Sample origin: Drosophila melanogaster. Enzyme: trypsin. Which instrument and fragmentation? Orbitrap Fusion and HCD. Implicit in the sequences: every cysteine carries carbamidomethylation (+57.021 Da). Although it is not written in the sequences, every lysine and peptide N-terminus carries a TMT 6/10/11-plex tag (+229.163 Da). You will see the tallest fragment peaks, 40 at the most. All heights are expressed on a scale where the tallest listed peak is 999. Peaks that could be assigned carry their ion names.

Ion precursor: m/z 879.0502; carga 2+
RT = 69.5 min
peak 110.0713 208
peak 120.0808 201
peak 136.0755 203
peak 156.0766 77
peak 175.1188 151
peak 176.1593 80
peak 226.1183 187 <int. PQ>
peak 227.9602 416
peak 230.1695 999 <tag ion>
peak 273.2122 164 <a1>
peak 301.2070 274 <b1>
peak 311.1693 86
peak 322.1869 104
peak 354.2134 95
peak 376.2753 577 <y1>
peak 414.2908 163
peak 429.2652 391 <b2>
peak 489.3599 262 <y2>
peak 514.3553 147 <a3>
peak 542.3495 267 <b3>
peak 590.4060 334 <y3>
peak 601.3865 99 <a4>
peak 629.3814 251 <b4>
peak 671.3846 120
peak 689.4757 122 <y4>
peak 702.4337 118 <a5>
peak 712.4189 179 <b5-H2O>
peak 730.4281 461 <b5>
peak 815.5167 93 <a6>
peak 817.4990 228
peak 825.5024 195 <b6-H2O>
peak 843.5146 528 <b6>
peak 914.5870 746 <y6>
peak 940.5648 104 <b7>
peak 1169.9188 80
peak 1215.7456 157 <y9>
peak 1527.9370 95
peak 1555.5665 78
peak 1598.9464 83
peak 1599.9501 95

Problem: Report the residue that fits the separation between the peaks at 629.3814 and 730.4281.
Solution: The gap equals 101.0467 and corresponds to threonine (T), which has a residue mass of 101.0477.

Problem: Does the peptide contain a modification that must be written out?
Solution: No, none.

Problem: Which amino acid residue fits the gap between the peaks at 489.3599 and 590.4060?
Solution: Taking the difference yields 101.0461, in agreement with threonine (T), residue mass 101.0477.

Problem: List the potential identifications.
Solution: {"AQISTLPQVTLK": "99%"}